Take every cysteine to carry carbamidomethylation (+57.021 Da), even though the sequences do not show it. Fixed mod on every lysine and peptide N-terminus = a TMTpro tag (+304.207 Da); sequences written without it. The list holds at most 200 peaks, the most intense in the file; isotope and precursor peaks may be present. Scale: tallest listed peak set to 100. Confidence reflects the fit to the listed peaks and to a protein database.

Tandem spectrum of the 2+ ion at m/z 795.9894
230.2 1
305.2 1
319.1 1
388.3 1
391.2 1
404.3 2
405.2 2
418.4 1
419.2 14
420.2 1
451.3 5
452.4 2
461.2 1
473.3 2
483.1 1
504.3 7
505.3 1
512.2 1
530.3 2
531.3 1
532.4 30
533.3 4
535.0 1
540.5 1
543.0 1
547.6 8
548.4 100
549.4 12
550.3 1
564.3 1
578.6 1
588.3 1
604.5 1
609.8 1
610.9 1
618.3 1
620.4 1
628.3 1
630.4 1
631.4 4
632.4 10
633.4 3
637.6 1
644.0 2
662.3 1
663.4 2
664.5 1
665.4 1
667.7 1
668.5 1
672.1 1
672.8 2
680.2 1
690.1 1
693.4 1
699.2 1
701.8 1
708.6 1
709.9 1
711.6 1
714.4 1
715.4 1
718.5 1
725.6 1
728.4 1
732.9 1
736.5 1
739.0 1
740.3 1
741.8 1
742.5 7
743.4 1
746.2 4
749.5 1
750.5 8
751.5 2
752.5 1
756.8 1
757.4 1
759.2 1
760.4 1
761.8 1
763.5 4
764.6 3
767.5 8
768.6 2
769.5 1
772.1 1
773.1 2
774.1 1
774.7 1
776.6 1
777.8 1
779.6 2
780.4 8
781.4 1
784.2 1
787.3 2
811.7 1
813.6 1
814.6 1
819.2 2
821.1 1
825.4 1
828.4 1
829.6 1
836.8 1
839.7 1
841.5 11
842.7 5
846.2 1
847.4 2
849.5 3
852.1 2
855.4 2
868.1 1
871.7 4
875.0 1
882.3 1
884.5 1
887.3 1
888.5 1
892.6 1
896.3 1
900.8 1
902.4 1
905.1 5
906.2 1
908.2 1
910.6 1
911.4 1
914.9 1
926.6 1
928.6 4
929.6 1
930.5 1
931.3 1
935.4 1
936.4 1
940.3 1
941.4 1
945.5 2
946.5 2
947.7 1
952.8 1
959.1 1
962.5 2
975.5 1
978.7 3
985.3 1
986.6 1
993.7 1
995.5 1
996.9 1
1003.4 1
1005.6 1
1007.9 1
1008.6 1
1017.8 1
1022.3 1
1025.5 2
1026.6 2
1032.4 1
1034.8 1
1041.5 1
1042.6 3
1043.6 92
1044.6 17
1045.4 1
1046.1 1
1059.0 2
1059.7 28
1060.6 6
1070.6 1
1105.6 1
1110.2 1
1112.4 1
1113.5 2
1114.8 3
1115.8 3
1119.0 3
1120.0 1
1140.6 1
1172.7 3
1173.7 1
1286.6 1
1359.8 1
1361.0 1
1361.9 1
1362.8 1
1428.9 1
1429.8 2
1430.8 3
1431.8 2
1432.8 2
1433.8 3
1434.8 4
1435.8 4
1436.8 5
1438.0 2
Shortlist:
1) LNPDVLSPK (prob. 85%)
Modifications: only the fixed ones
Calculated mass: 1589.9638 Da
Mass error: +0.3 ppm
Bond coverage: 3 of 8
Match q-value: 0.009
Protein: Cytochrome P450 11B2, mitochondrial (CYP11B2, P19099)
Observed mass: 1589.964 Da
What each peak is:
mz,ion
451.3,y_1
452.4,y_1 13C
504.3,a_2
532.4,b_2
533.3,b_2 13C
548.4,y_2
549.4,y_2 13C
928.6,a_6
945.5,y_6-NH3
1026.6,b_7-NH3
1042.6,y_7-NH3
1043.6,b_7
1044.6,b_7 13C
1059.7,y_7
1060.6,y_7 13C

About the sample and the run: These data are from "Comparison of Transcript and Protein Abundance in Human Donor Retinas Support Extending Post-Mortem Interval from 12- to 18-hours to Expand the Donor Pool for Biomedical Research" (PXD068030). This sample is of Homo sapiens origin. Sample details: material: retina (macular punch inferior to fovea); mixed in multiplex: post-mortem interval 12 h and 18 h, 7 donors; fraction: high pH fraction 24% acetonitrile. Protease: trypsin. Instrument: Orbitrap Eclipse, CID. Fragment m/z values are accurate only to about 0.5.